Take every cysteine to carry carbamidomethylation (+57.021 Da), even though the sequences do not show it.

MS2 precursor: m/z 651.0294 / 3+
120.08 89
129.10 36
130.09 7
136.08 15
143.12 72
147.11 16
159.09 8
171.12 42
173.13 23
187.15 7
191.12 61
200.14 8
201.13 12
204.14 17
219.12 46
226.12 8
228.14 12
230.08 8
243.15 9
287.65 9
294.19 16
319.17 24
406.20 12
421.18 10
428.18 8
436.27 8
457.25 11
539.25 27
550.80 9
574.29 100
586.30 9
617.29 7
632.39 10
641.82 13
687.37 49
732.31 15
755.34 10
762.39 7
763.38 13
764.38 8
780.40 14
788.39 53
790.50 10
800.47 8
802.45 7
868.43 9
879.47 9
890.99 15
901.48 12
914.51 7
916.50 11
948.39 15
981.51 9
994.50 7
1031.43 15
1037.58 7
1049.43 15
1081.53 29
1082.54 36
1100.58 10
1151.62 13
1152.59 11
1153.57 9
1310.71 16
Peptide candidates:
1) AVLDNKPVEANILPASGDK, probability 99%
Molecular formula: C85H143N23O29
Share of listed intensity explained: 32%
Cleavages seen: 8 of 18
Measured neutral mass: 1950.066 Da
Residues the ladder does not order: A1-V2, L3-K6, P7-A10, P14-A15, G17-D18
What each peak is:
mz,ion
574.29,y6
143.12,a2
171.12,b2
129.10,y1-18
319.17,y3
1310.71,y13
147.11,y1
890.99,y17^2
1151.62,b11
406.20,y4
287.65,y6^2
428.18,PASGD internal
800.47,y8
130.09,y1-17
914.51,y9
1037.58,b10

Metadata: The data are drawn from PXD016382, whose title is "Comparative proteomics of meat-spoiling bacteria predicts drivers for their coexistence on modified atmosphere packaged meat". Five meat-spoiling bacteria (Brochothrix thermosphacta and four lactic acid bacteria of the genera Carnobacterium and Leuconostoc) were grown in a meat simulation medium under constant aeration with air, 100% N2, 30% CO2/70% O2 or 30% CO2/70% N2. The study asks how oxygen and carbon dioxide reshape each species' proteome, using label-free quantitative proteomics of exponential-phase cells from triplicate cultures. Experimental condition: material: bacterial cells; medium: meat simulation medium; time: exponential growth phase. Digest: trypsin. Which instrument and fragmentation? Q Exactive HF-X and HCD.